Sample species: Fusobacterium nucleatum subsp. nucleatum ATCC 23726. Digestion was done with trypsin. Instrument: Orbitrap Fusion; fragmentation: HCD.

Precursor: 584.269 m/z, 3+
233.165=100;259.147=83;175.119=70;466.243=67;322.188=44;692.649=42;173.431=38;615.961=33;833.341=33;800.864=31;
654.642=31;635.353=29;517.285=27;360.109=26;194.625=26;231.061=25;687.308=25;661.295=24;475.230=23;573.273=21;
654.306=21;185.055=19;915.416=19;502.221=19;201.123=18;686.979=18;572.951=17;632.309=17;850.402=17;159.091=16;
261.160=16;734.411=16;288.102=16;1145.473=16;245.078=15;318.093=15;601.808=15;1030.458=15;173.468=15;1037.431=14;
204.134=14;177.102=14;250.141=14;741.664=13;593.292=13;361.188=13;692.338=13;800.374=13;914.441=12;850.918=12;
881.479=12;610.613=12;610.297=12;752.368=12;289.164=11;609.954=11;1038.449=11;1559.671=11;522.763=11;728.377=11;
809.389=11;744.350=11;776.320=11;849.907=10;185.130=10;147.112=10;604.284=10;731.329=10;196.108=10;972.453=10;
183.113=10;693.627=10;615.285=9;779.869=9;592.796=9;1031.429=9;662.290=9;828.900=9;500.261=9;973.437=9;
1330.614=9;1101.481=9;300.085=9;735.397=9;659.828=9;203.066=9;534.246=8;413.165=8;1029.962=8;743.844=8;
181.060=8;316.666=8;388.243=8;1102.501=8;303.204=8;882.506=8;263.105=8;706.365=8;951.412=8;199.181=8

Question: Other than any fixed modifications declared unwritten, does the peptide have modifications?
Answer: No.

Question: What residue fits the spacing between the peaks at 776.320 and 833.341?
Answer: Here the gap is 57.021, a match for glycine (G) with its residue mass of 57.021.

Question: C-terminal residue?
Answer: R, arginine.

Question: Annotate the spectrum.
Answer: 175.119: y1, 289.164: y2, 475.230: y4, 661.295: y6, 776.320: y7, 833.341: y8, 1037.431: y10, 203.066: b2, 318.093: b3, 502.221: b5, 809.389: y16-H2O²⁺, 185.055: b2-H2O, 300.085: b3-H2O, 413.165: b4-H2O, 1559.671: b16-NH3

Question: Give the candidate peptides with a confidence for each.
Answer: DSDIAVLGFGDGEGENR (prob. 0.99)

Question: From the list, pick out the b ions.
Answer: b2, b3 and b5.